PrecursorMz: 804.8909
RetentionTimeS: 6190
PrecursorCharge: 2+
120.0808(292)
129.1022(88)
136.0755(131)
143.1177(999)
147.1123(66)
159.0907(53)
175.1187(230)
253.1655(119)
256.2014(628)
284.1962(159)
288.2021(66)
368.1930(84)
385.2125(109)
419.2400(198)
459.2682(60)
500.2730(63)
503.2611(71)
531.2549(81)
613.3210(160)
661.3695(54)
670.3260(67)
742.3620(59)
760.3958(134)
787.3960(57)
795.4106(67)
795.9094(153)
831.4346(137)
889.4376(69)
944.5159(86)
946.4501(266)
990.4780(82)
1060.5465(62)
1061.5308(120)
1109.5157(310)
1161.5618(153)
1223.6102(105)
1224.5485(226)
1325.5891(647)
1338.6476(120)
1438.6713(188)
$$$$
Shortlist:
* (+57.02)-ILTDYGFEGHPFR (80%)
* something else (20%)
Measured neutral mass: 1607.767 Da
Assigned peaks: 175.1187 y1; 419.2400 y3; 613.3210 y5; 742.3620 y6; 889.4376 y7; 946.4501 y8; 1109.5157 y9; 1224.5485 y10; 1325.5891 y11; 1438.6713 y12; 284.1962 b2; 500.2730 b4; 143.1177 a1; 256.2014 a2; 120.0808 immonium F; 136.0755 immonium Y

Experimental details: Species of origin: Mus musculus. Sample conditions: genotype: wild type. Cleaved with trypsin. Setup: Q Exactive Plus, HCD.